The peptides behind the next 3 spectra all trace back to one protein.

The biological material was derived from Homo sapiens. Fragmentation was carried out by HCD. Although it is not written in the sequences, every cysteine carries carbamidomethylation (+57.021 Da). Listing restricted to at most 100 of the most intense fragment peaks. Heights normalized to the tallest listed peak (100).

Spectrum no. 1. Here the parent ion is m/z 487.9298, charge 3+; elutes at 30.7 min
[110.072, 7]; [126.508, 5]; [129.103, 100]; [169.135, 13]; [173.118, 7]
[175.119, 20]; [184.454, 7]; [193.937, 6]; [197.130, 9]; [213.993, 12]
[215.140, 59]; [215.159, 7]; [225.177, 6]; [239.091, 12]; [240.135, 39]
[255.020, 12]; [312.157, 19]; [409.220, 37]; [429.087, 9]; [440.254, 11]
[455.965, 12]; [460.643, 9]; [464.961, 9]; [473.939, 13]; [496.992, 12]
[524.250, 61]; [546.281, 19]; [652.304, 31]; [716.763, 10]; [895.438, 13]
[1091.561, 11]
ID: LEKPVDKQDAYR
Confidence in the match: 99%
Competing matches: -
Annotation: 169.135 [internal-PV-CO]; 175.119 [y1]; 197.130 [internal-PV]; 215.140 [a2]; 312.157 [internal-PVD]; 409.220 [y3]; 440.254 [internal-KPVD]; 524.250 [y4]; 546.281 [y9 2+]; 652.304 [y5]; 895.438 [y7]; 1091.561 [y9]

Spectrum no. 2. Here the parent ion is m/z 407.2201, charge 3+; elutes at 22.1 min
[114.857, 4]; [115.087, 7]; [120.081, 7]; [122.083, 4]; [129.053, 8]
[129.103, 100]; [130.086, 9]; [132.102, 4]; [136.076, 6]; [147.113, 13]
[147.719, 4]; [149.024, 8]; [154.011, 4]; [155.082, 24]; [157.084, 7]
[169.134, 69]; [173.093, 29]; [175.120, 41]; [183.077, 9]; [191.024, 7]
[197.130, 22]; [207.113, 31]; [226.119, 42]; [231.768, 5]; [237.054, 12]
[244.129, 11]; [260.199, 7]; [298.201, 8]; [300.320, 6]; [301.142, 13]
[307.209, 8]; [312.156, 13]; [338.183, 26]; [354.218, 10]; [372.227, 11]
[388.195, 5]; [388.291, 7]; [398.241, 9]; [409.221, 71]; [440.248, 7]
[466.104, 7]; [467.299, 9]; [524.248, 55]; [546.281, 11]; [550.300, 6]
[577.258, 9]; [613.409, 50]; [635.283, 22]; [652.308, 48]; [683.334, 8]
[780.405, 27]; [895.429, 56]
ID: KPVDKQDAYR
Confidence in the match: 99%
Competing matches: -
Annotation: 136.076 [Y immonium]; 175.120 [y1]; 312.156 [internal-PVD]; 338.183 [y2]; 409.221 [y3]; 440.248 [b4]; 524.248 [y4]; 546.281 [y9 2+]; 635.283 [y5-NH3]; 652.308 [y5]; 683.334 [internal-PVDKQD]; 780.405 [y6]; 895.429 [y7]

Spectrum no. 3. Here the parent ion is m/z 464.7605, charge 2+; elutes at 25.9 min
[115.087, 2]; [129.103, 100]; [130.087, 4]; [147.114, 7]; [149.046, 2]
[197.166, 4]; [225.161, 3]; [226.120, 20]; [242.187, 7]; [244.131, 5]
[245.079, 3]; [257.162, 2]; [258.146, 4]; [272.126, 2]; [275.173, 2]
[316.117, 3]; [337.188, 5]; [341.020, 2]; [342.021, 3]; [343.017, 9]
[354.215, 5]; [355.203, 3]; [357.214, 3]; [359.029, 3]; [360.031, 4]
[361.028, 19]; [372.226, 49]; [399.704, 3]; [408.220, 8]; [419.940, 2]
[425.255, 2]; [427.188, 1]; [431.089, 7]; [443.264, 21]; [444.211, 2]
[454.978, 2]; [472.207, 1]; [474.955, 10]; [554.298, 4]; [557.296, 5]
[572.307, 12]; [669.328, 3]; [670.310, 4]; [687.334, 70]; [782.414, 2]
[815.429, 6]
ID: LKDEAPQK
Confidence in the match: 99%
Competing matches: -
Annotation: 129.103 [y1-H2O]; 130.087 [y1-NH3]; 147.114 [y1]; 225.161 [b2-NH3]; 226.120 [internal-PQ]; 242.187 [b2]; 244.131 [internal-KD]; 245.079 [internal-DE]; 257.162 [y2-H2O]; 258.146 [y2-NH3]; 275.173 [y2]; 316.117 [internal-DEA]; 354.215 [y3-H2O]; 355.203 [y3-NH3]; 357.214 [b3]; 372.226 [y3]; 399.704 [y7-NH3 2+]; 408.220 [y7 2+]; 425.255 [y4-H2O]; 443.264 [y4]; 444.211 [internal-KDEA]; 554.298 [y5-H2O]; 557.296 [b5]; 572.307 [y5]; 669.328 [y6-H2O]; 670.310 [y6-NH3]; 687.334 [y6]; 782.414 [b7]; 815.429 [y7]

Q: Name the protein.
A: Probable bifunctional dTTP/UTP pyrophosphatase/methyltransferase protein (ASMTL, O95671).

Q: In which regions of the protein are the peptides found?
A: LEKPVDKQDAYR (98-109), KPVDKQDAYR (100-109), LKDEAPQK (313-320).

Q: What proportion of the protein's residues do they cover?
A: Coverage 3% (20/621 residues).